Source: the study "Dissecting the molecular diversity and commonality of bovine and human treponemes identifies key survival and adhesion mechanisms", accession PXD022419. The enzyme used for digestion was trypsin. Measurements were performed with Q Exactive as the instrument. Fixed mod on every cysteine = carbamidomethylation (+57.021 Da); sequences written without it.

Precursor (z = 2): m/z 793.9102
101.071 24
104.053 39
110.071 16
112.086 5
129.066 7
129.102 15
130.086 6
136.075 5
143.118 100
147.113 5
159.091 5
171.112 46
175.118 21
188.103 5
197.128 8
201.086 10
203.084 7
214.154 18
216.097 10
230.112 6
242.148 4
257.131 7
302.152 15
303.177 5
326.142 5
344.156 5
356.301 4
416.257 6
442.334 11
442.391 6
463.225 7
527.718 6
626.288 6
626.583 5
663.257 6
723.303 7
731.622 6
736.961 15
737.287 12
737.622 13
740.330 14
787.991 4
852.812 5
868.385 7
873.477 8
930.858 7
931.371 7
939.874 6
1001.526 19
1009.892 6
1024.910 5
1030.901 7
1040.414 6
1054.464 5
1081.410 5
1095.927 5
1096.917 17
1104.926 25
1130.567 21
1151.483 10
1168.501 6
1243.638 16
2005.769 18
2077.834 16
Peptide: NTQLEQNLTELQR
Certainty: 90%
Modifications: none
Molecular formula: C65H111N21O25
Precursor mass error: -0.1 ppm
Share of listed intensity explained: 18%
Bonds covered: 8 of 12
Fragment annotation: 175.118 -> y1, 303.177 -> y2, 416.257 -> y3, 873.477 -> y7, 1001.526 -> y8, 1130.567 -> y9, 216.097 -> b2, 344.156 -> b3, 326.142 -> b3-H2O, 188.103 -> a2, 101.071 -> Q immonium, 112.086 -> R-NH3 immonium